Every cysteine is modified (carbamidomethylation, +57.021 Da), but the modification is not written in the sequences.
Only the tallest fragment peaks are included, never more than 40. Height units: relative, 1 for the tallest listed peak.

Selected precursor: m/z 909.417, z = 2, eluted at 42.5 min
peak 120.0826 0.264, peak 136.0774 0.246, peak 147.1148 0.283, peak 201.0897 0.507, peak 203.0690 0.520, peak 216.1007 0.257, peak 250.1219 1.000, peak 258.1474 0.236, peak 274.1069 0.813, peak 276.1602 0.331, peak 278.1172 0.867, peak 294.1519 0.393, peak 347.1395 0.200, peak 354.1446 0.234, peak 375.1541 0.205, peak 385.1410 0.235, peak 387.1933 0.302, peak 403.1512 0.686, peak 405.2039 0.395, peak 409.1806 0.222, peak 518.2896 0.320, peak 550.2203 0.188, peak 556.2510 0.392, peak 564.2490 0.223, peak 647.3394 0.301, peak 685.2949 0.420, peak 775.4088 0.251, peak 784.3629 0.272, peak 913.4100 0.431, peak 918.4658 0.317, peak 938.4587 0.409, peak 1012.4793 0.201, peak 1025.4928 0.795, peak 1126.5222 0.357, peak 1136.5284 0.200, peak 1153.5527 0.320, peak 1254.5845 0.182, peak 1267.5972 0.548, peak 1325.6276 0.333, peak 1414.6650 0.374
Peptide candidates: {"NYSQAQNVEVEFDM[Oxidation]K": "secure, 99%"}
Mods: oxidation on M14
Theoretical neutral mass: 1816.7938 Da
Explained intensity: 44%
Bonds covered: 12 of 14
Interpreted peaks:
mz,ion
120.0826,F immonium
136.0774,Y immonium
147.1148,y1
216.1007,int. SQ
250.1219,a2
278.1172,b2
294.1519,y2
347.1395,b3-H2O
409.1806,y3
556.2510,y4
564.2490,b5
685.2949,y5
784.3629,y6
913.4100,y7
1012.4793,y8
1126.5222,y9
1254.5845,y10
1325.6276,y11
Likely also present: SDAEFNQSYQELEEK [z=2] - b2 203.0690, b3 274.1069, y2 276.1602, b4 403.1512, y3 405.2039, y4 518.2896, b5 550.2203, y7 938.4587, y8 1025.4928, y9 1153.5527, y10 1267.5972, y11 1414.6650

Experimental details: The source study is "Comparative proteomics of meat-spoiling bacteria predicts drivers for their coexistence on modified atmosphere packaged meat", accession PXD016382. Conditions of this sample: material: bacterial cells; medium: meat simulation medium; time: exponential growth phase. For digestion, trypsin was used. Which instrument and fragmentation? Q Exactive HF-X and HCD.